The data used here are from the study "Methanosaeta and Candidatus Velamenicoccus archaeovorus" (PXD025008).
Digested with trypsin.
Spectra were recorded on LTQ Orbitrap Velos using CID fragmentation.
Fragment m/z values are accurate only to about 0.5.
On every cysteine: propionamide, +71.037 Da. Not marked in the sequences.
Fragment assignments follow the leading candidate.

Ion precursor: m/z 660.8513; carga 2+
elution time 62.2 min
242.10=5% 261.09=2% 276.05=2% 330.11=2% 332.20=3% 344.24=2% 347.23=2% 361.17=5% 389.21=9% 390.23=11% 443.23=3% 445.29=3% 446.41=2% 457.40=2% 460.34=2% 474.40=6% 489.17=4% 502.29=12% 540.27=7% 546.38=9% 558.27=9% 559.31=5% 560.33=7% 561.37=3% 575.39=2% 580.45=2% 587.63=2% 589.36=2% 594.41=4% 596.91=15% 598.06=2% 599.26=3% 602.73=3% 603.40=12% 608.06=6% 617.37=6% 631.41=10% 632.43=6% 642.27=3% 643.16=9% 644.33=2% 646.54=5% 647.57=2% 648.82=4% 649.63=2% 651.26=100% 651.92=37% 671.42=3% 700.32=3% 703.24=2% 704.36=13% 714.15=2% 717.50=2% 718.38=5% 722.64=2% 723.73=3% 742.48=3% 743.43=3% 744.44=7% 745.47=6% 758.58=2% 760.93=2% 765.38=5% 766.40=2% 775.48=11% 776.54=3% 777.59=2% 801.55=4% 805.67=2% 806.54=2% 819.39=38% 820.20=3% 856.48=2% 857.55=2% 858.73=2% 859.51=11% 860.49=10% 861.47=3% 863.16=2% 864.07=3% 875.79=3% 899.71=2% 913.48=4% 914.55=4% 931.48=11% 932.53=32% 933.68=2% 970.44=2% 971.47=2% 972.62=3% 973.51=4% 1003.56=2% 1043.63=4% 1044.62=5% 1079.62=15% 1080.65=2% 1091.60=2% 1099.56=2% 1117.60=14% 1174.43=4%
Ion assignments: 242.10 [b3]; 361.17 [a4]; 389.21 [b4]; 390.23 [y3]; 474.40 [a5]; 502.29 [b5]; 546.38 [y5]; 596.91 [y11^2+]; 599.26 [b6-18]; 603.40 [y6]; 617.37 [b6]; 651.92 [precursor-18^2+]; 700.32 [b7-18]; 704.36 [y7]; 718.38 [b7]; 775.48 [b8]; 776.54 [b8 isotope]; 819.39 [y8]; 820.20 [y8 isotope]; 913.48 [b10-18]; 914.55 [y9-18]; 931.48 [b10]; 932.53 [y9]; 933.68 [y9 isotope]; 1079.62 [y10]; 1080.65 [y10 isotope]; 1099.56 [b11-18]; 1117.60 [b11]
Call: GALFIDTGGVWGK
Probability correct: 0.99
Competing matches: none found
Calculated monoisotopic mass: 1319.6874 Da; Precursor error: +0.5 ppm; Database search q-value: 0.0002; Observed mass: 1319.688 Da; Order not fixed by the main ion series: G1-A2, G9-V10, G12-K13